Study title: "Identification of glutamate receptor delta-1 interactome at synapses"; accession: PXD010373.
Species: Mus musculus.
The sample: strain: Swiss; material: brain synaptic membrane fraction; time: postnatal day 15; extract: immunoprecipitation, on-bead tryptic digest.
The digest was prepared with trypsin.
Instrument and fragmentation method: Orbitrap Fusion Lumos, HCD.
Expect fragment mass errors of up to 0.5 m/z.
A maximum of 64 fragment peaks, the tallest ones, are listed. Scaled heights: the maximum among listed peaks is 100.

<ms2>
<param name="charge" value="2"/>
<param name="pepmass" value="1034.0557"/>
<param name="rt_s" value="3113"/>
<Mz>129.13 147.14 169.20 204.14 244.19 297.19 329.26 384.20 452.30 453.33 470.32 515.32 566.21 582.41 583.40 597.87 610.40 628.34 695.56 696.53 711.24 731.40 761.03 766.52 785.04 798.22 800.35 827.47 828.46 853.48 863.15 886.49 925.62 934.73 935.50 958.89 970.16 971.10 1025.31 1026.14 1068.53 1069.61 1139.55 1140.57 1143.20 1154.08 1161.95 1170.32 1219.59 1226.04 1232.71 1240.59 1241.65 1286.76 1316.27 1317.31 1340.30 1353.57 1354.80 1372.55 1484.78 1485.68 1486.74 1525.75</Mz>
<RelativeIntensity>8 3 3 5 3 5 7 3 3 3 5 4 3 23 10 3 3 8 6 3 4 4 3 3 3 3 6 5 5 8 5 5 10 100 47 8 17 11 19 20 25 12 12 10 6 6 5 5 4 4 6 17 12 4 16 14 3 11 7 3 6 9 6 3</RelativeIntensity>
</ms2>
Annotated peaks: 297.19 -> b3; 329.26 -> y3; 566.21 -> b6-NH3; 582.41 -> y6; 766.52 -> y8; 827.47 -> b8; 853.48 -> y9; 925.62 -> y20-H2O++; 934.73 -> y20++; 970.16 -> y21++; 1025.31 -> p-H2O++; 1068.53 -> y12; 1069.61 -> y12 13C; 1139.55 -> y13; 1140.57 -> y13 13C; 1240.59 -> y14; 1241.65 -> y14 13C; 1353.57 -> y15; 1372.55 -> b15; 1484.78 -> y16; 1485.68 -> b16; 1486.74 -> b16 13C
Best candidate: KAPGTQMLTAGSASALPGVGPR, 99%
Modified residues: none; Calculated mass: 2066.0943 Da; Matched intensity: 53%; Protein: Oxysterol-binding protein (Osbpl7, A2A716); Protein positions: 155-176; Taxon: Mus musculus; Order taken from the database: G4-Q6, G11-A13, P17-V19, G20-R22